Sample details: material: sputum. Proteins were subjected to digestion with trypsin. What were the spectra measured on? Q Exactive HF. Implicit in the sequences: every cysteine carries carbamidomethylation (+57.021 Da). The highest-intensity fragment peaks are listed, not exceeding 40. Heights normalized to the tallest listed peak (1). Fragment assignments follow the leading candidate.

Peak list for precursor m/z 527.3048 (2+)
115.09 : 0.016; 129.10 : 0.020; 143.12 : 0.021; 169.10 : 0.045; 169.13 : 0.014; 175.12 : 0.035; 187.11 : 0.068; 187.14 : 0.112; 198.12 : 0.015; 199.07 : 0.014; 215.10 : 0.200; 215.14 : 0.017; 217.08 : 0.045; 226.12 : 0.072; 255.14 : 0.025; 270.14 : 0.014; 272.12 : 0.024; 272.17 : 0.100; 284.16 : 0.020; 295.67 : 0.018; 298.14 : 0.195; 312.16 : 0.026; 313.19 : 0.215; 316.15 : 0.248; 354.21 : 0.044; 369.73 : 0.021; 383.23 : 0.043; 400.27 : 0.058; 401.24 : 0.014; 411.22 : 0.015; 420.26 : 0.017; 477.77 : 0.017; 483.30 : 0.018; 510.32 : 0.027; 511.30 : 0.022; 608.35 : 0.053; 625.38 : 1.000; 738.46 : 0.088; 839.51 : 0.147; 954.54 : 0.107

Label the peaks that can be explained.
y1 at 175.12, y2 at 272.17, y3 at 400.27, y5 at 625.38, y5++ at 313.19, y6 at 738.46, y6++ at 369.73, y7 at 839.51, y7++ at 420.26, y8 at 954.54, y8++ at 477.77, b2 at 215.10, b3 at 316.15, y2-NH3 at 255.14, y4-H2O at 510.32, y4-NH3 at 511.30, y5-NH3 at 608.35, b3-H2O at 298.14, b4-H2O at 411.22, a2 at 187.11, int TL-CO at 187.14, int PQ-CO at 198.12, int DT-H2O at 199.07, int TL at 215.14, int DT at 217.08, int PQ at 226.12, int PQK at 354.21

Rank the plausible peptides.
{"VDTLPQKPR": "99%"}

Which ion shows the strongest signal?
The annotation at m/z 625.38 is y5, which stands for the last 5 residues (PQKPR), charge 1+.

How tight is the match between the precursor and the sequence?
The calculated m/z comes out at 527.3062, for an error of -2.7 ppm.